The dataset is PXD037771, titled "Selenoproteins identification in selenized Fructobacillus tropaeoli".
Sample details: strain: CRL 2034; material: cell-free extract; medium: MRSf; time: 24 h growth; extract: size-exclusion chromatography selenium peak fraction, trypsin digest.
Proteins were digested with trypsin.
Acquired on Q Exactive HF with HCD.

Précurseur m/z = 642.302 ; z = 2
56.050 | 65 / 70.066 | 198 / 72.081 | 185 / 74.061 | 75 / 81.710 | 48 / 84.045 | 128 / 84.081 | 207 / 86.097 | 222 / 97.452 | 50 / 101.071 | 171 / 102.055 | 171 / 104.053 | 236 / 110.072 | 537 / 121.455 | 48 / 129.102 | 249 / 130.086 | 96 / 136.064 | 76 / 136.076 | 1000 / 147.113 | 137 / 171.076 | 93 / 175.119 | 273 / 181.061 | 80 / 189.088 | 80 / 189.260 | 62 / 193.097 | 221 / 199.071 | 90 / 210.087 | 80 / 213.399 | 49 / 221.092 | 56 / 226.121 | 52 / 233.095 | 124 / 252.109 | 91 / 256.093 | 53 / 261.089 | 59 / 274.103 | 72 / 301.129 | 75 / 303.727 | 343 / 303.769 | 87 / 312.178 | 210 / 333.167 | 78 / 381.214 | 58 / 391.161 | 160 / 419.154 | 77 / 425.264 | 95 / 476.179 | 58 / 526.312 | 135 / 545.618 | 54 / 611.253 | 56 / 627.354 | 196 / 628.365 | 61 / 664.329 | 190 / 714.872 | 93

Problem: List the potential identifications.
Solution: {"ESGYGYTTIHR": "very high"}

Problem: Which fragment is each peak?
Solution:
y1 +R: 175.119
y2 +H: 312.178
y3 +I: 425.264
y4 +T: 526.312
y5 +T: 627.354
b3 +ESG: 274.103
b2-H2O: 199.071
b3-H2O: 256.093
b4-H2O: 419.154
b5-H2O: 476.179
a1: 102.055
a2: 189.088
internal GY-CO: 193.097
internal GY: 221.092
imm. T: 74.061
imm. E-H2O: 84.045
imm. L/I: 86.097
imm. H: 110.072
imm. Y: 136.076